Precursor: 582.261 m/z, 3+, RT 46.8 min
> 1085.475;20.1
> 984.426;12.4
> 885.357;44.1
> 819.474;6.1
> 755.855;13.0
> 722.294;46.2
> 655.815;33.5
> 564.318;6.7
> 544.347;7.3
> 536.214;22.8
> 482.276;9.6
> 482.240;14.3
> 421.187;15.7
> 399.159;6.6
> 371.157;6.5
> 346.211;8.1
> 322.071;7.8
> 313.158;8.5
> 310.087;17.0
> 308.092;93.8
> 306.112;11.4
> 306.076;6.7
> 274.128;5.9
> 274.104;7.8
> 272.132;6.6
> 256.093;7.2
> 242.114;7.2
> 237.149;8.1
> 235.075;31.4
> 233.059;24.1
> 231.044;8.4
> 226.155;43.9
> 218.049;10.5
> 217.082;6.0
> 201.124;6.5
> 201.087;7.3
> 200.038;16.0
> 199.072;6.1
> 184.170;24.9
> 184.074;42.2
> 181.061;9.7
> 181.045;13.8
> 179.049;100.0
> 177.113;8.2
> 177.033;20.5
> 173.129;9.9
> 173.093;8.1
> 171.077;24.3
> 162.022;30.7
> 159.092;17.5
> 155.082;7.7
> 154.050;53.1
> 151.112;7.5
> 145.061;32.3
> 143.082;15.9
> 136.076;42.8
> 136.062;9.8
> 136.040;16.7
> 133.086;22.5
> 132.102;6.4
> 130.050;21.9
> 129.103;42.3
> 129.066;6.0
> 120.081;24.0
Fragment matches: 421.187 = y3, 536.214 = y4, 722.294 = y5, 885.357 = y6, 984.426 = y7, 1085.475 = y8, 655.815 = y10(2+), 755.855 = y12(2+), 235.075 = b2, 306.112 = b3, 171.077 = b2-64, 242.114 = b3-64, 371.157 = b4-64, 136.076 = imm(Y), 159.092 = imm(W)
Peptide call: SM[Oxidation]AEPKTVYWDRDM - 99%
Mods: oxidation on M2
Elemental formula: C75H113N19O25S2
Intensity explained: 28%
Organism: Mus musculus
Stretches of unproven order: S1-M2, P5-K6, R12-M14

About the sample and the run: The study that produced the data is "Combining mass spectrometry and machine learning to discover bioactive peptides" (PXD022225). The sample was sourced from Mus musculus. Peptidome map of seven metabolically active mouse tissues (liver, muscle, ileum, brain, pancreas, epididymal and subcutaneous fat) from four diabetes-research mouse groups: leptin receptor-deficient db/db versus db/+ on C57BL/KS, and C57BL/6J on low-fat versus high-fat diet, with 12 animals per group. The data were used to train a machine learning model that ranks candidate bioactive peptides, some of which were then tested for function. The workflow contained no protease digestion step. Fragmentation type: HCD.